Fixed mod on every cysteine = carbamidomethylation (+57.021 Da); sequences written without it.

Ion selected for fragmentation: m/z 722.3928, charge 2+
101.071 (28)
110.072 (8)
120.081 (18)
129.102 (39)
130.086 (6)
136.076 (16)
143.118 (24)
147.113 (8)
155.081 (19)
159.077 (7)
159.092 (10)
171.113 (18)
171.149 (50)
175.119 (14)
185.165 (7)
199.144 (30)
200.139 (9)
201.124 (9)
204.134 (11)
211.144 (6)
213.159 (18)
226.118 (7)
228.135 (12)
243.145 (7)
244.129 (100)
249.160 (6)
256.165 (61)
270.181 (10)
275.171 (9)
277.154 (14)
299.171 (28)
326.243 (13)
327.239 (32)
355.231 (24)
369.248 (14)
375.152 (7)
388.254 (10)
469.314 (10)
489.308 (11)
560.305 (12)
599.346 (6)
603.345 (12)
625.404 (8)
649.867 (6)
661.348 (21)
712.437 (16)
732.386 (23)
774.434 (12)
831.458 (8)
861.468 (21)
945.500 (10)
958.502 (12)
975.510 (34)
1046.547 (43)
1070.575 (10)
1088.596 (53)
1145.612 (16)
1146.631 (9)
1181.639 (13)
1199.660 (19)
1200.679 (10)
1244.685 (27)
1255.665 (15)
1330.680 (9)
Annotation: 175.119 [y1 +R], 603.345 [y5], 732.386 [y6 +E], 831.458 [y7 +V], 945.500 [y8 +N], 1046.547 [y9 +T], 1145.612 [y10 +V], 171.113 [b2 +GI], 299.171 [b3 +Q], 1255.665 [y11-H2O], 143.118 [a2], 101.071 [immonium Q]
Top candidate: GIQVTNVESLLDR 99%
Calculated mass: 1442.7729 Da
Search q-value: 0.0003
Protein: Dystroglycan (NEMVEDRAFT_v1g237734, A7REW4)
Location: 156-168

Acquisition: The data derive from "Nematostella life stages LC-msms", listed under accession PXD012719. Sample source (organism): Nematostella vectensis. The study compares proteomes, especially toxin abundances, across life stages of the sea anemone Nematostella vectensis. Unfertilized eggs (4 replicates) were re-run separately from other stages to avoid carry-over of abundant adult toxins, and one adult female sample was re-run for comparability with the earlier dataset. The digestion used trypsin. The mass spectrometer used for acquisition was Q Exactive. Peaks come from MaxQuant's processed lists, in which most multiply charged fragments are given as 1+.